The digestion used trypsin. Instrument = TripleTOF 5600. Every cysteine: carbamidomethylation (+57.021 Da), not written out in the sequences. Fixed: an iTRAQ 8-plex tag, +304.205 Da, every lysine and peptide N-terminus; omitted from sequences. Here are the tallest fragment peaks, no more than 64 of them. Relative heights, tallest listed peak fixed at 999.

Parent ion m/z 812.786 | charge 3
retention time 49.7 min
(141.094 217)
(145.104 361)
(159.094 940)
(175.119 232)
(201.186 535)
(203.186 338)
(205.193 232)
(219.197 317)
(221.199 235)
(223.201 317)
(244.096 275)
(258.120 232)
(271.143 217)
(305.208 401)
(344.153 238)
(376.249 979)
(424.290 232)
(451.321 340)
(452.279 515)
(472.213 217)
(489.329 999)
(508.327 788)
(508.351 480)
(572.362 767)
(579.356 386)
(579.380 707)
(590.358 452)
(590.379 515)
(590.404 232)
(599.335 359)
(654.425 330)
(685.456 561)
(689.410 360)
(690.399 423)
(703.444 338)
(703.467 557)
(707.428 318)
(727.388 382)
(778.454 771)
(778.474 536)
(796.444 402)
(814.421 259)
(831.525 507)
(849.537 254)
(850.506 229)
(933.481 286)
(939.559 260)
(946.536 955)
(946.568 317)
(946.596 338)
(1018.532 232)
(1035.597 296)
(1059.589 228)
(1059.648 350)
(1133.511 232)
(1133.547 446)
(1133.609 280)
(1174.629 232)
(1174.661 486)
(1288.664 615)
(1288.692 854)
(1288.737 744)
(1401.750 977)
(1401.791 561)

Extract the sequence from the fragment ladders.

Neutral mass 2435.336 Da (precursor m/z 812.786, 3+).

y series, reading in from the C-terminus, initial value water plus a proton (19.018):
y1 451.321: +432.303 = K(+304.21)
y? 579.380: +128.059 = a gap that fits Q, or A + G (order open)
y? 707.428: +128.048 = Q
y? 778.474: +71.046 = A
y? 1035.597: +257.123 = a gap that fits A + W (order open)
From: last y ion; to: whole peptide (MH+); difference: 1400.75 = an unread stretch

b ions read from the N-terminal end; the starting point is a proton (1.007):
b1 376.249: +375.242 = A with the terminal +304.21
b2 489.329: +113.080 = L/I
b3 590.379: +101.050 = T
b4 703.467: +113.088 = L/I
b5 831.525: +128.058 = Q
b6 946.536: +115.011 = D
b8 1174.661: +228.125 = a gap that fits D + L/I, or E + V (order open)
b9 1288.692: +114.031 = N
b10 1401.791: +113.099 = L/I

That gives ALTLQD{228.125}NL{257.123}AQ{128.059}K; these steps do not settle the rest. L stands for leucine or isoleucine, which have the same mass.

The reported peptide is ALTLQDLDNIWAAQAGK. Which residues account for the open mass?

Gap 228.125 -> LD (228.111)
Gap 257.123 -> WA (257.116)
Gap 128.059 -> AG (128.059)
Peptide mass: 2435.363 Da (calculated).

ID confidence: near certain
Fragment annotation: 159.094 -> Imm-W; 271.143 -> int(AAQ); 376.249 -> b1; 451.321 -> y1; 489.329 -> b2; 572.362 -> b3-18; 579.380 -> y3; 590.379 -> b3; 685.456 -> b4-18; 690.399 -> y4-17; 703.467 -> b4; 707.428 -> y4; 778.474 -> y5; 831.525 -> b5; 946.536 -> b6; 1035.597 -> y7; 1059.648 -> b7; 1174.661 -> b8; 1288.692 -> b9; 1401.791 -> b10